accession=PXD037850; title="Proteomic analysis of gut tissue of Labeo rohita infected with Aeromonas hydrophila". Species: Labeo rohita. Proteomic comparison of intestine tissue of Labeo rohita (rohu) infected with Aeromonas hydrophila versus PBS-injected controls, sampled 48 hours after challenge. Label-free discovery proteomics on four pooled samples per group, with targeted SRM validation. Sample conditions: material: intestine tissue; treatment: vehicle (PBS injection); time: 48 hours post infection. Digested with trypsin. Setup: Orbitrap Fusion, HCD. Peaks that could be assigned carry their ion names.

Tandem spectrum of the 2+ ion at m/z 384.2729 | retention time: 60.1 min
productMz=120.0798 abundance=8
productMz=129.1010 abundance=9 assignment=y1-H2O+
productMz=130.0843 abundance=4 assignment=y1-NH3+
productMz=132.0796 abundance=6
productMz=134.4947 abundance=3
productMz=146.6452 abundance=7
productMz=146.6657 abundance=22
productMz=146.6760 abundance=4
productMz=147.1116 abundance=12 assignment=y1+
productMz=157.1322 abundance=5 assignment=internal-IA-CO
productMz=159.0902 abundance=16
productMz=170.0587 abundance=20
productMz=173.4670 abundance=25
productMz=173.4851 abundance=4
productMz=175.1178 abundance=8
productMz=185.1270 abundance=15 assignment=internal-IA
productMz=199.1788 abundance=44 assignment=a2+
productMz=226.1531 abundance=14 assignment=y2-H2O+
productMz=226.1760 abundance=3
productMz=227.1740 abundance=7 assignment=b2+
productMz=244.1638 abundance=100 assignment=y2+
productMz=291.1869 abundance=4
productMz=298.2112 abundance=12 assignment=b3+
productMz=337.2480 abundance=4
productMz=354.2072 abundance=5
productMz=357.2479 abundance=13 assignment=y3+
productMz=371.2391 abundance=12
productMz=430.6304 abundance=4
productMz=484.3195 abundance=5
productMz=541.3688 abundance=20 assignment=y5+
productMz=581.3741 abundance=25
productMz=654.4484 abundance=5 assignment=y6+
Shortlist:
  LIALLPK 0.99
Theoretical neutral mass: 766.5317 Da
Mass error: -0.5 ppm
Order not shown by the fragments: none